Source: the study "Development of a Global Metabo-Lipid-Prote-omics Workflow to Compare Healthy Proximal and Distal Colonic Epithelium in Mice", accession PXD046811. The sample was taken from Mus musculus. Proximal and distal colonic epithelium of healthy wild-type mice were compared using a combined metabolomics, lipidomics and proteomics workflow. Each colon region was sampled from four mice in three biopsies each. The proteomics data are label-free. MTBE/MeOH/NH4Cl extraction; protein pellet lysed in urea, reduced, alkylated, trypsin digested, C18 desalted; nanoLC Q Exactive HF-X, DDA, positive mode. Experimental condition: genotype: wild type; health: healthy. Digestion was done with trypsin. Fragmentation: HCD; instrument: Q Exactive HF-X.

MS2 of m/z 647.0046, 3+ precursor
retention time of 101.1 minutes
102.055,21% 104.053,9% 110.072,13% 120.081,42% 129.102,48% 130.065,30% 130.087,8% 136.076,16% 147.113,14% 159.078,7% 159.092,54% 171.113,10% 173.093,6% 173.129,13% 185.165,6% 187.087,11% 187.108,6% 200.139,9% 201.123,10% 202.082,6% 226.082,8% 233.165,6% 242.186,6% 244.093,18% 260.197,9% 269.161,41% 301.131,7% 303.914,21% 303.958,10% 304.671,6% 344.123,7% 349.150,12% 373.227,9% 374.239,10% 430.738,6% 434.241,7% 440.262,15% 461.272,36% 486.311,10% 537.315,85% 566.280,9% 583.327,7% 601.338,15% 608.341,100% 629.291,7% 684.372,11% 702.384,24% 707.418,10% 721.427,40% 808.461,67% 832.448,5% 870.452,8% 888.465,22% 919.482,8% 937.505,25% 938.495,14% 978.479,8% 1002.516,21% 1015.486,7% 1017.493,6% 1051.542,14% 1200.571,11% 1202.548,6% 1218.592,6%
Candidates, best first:
1. KLMLDTWNESIFSNIK: confident
Mods: none
Molecular formula: C88H139N21O26S
Explained intensity: 67%
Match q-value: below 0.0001
Protein's organism: Mus musculus
Observed mass: 1937.992 Da
Residues the ladder does not order: K1-L2
Identified fragments: 147.113: y1 | 260.197: y2 | 374.239: y3 | 461.272: y4 | 608.341: y5 | 304.671: y5++ | 721.427: y6 | 808.461: y7 | 937.505: y8 | 1051.542: y9 | 242.186: b2 | 373.227: b3 | 486.311: b4 | 601.338: b5 | 702.384: b6 | 888.465: b7 | 1002.516: b8 | 566.280: b9++ | 1218.592: b10 | 129.102: y1-H2O | 130.087: y1-NH3 | 919.482: y8-H2O | 583.327: b5-H2O | 684.372: b6-H2O | 870.452: b7-H2O | 1200.571: b10-H2O | 173.129: internal-SI-CO | 201.123: internal-SI | 202.082: internal-SN | 226.082: internal-NE-H2O | 244.093: internal-NE | 301.131: internal-WN | 349.150: internal-FSN | 102.055: immonium E | 104.053: immonium M | 120.081: immonium F | 159.092: immonium W